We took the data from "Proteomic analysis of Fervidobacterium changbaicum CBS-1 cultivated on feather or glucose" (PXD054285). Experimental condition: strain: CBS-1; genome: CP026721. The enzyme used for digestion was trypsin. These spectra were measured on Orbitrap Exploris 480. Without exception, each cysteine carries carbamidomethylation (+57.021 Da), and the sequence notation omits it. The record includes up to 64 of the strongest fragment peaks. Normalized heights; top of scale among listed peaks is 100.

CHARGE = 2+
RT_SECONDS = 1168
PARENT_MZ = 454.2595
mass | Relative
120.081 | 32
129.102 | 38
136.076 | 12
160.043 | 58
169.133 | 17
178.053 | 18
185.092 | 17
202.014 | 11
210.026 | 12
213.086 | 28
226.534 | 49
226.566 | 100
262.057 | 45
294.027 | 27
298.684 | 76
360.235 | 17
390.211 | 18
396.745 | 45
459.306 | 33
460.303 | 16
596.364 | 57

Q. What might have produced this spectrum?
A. DPVHVGRK - secure

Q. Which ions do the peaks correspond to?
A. 298.684: y5++; 596.364: y5; 396.745: y7++; 129.102: y1-H2O; 459.306: y4; 213.086: b2; 185.092: a2; 360.235: y3

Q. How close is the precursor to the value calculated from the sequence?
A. The deviation from the calculated m/z of 454.2591 is +1.0 ppm.

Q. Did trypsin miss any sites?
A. 1: after R7.

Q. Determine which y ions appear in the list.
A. y3, y4, y5 and y7.

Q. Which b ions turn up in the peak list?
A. b2.